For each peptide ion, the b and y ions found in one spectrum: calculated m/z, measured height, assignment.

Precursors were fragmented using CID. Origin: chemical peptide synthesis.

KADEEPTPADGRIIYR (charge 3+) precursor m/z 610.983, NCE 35
315.166 40 b_3
338.182 20 y_2
389.240 999 y_6²⁺
444.209 20 b_4
446.754 140 y_7²⁺
451.266 30 y_3
482.272 40 y_8²⁺
530.799 110 y_9²⁺
556.249 50 b_11²⁺
564.350 50 y_4
573.251 90 b_5
581.322 20 y_10²⁺
629.849 290 y_11²⁺
634.299 10 b_12²⁺
694.370 50 y_12²⁺
747.383 10 b_14²⁺
758.891 280 y_13²⁺
771.352 40 b_7
777.473 100 y_6
816.405 350 y_14²⁺
828.915 30 b_15²⁺
851.923 569 y_15²⁺
892.500 10 y_7
939.442 30 b_9
1054.469 200 b_10

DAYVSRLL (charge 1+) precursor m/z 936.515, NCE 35
350.135 40 b_3
449.203 30 b_4
536.235 10 b_5
587.388 10 y_5
692.336 160 b_6
750.451 30 y_6
805.420 80 b_7
821.488 999 y_7

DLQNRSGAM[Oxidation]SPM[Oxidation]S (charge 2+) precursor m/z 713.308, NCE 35
253.085 70 y_2
350.138 819 y_3
437.170 819 y_4
471.220 50 b_4
538.743 30 b_10²⁺
584.205 250 y_5
587.269 50 b_11²⁺
599.253 480 y_11²⁺
627.321 659 b_5
655.243 120 y_6
655.795 100 y_12²⁺
660.787 999 b_12²⁺
771.374 100 b_7
799.296 220 y_8
842.411 400 b_8
955.397 90 y_9
989.447 909 b_9
1069.440 200 y_10
1076.479 799 b_10
1197.499 10 y_11

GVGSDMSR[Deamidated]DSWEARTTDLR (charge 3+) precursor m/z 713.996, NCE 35
288.203 210 y_2
301.151 30 b_4
381.217 20 y_6²⁺
403.230 20 y_3
416.178 140 b_5
481.257 60 y_8²⁺
547.218 60 b_6
574.296 60 y_9²⁺
605.325 30 y_5
617.812 200 y_10²⁺
634.250 30 b_7
654.762 30 b_12²⁺
675.326 380 y_11²⁺
690.280 30 b_13²⁺
753.868 190 y_12²⁺
791.335 30 b_8
797.384 559 y_13²⁺
818.855 30 b_15²⁺
832.464 10 y_7
862.905 440 y_14²⁺
869.378 10 b_16²⁺
906.362 40 b_9
920.418 360 y_15²⁺
926.892 330 b_17²⁺
961.506 10 y_8
963.934 150 y_16²⁺
992.445 999 y_17²⁺
993.394 210 b_10
1308.516 20 b_12